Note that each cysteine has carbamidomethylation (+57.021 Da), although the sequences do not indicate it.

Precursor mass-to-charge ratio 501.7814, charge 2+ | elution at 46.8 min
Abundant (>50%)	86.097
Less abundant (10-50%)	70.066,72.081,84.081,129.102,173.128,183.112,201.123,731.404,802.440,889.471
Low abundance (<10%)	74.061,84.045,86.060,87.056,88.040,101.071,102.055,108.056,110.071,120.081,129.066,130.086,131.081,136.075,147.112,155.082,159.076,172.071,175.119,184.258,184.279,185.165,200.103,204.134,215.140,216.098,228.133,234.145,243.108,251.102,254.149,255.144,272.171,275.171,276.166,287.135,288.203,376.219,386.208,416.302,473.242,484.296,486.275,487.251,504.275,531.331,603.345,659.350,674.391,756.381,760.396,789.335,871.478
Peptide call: ISAGAVQTAGK - 99%
Modifications: none
Formula: C42H75N13O15
Calculated monoisotopic mass: 1001.5506 Da
Error: -2.3 ppm
Backbone bonds with an ion: 9 of 10
Neutral mass: 1001.548 Da
Labelled peaks: y1 +K 147.112, y2 +G 204.134, y3 +A 275.171, y4 +T 376.219, y5 +Q 504.275, y6 +V 603.345, y8 +GA 731.404, y9 +A 802.440, y10 +S 889.471, b2 +IS 201.123, y1-H2O 129.102, y1-NH3 130.086, y5-NH3 487.251, b2-H2O 183.112, b3-H2O 254.149, a2 173.128, int(AG) 129.066, int(SA-CO) 131.081, int(SA) 159.076, int(AGA) 200.103, int(SAG) 216.098, int(VQ) 228.133, int(SAGA) 287.135, imm(V) 72.081, imm(T) 74.061, imm(Q-NH3) 84.045, imm(K-NH3) 84.081, imm(L/I) 86.097, imm(Q) 101.071

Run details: The specimen is from Homo sapiens. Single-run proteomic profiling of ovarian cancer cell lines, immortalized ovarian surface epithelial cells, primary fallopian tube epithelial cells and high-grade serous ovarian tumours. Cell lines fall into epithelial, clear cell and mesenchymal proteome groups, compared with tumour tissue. Conditions of this sample: material: high-grade serous ovarian tumour tissue; clinical group: high-grade serous ovarian cancer. The spectra were recorded with HCD fragmentation.